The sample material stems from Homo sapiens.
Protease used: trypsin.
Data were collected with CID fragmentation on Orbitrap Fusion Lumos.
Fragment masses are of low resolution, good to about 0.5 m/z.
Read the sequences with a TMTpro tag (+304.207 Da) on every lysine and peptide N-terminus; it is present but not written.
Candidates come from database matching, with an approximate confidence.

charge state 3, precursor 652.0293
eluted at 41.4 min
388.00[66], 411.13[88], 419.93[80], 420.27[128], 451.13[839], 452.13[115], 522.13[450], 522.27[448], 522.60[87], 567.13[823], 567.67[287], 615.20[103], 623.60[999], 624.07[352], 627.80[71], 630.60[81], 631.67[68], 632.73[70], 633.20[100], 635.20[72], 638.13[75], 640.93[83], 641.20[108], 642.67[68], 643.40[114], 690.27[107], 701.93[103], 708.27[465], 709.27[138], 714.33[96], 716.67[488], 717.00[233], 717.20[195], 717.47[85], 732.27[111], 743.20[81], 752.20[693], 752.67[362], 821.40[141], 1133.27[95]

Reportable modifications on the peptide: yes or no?
No reportable modification.

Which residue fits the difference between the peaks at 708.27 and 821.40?
Delta = 113.13; match: leucine or isoleucine (L/I) (residue mass 113.08).

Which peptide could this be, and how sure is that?
DPSQSTNVLGEAK (confidence 99%)

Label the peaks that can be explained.
411.13 y5++
420.27 b1
451.13 y1
452.13 y1 isotope
522.13 y2
567.13 b8++
623.60 b9++
633.20 y3-H2O
643.40 b10-H2O++
690.27 y4-H2O
708.27 y4
709.27 y4 isotope
714.33 b4-H2O
716.67 b11++
732.27 b4
743.20 b12-H2O++
752.20 b12++
821.40 y5

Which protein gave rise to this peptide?
Immunoglobulin G-binding protein A (spa, P38507, Staphylococcus aureus), residues 132 to 144.

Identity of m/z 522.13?
Peak at m/z 522.13, assigned y2: the last 2 residues (AK), charge 1+.